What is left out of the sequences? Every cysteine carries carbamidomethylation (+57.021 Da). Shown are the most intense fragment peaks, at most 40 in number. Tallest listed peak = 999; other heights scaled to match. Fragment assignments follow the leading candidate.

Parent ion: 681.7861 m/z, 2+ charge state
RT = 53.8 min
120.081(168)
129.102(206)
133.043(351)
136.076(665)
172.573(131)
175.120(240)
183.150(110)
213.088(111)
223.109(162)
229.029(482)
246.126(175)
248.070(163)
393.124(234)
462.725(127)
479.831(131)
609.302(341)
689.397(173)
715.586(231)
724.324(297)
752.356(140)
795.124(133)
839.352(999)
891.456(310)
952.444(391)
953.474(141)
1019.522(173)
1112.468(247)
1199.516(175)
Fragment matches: y1 = 175.12, y5 = 609.30, y6 = 724.32, y7 = 839.35, y8 = 952.44, y9 = 1112.47, y10 = 1199.52, b3-H2O = 393.12, a2 = 223.11, int SC = 248.07, Imm-F = 120.08, Imm-C(cam) = 133.04, Imm-Y = 136.08
Sequence: YSCIDDSAFER - secure
Elemental formula: C57H83N15O22S | Theoretical neutral mass: 1361.5558 Da | Explained intensity: 62% | Backbone bonds with an ion: 7 of 10 | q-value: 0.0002 | From protein: mRNA (2'-O-methyladenosine-N(6)-)-methyltransferase (PCIF1, Q9H4Z3) | Residues: 453-463 | Protein's organism: Homo sapiens | Observed mass: 1361.558 Da

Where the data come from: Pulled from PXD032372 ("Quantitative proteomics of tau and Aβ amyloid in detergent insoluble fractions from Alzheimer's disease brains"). The sample comes from Homo sapiens. Recorded for this sample: material: frontal cortex; clinical group: Alzheimer's disease. The peptides come from proteins digested with trypsin. Instrument used: Orbitrap Eclipse. Fragmentation used: HCD.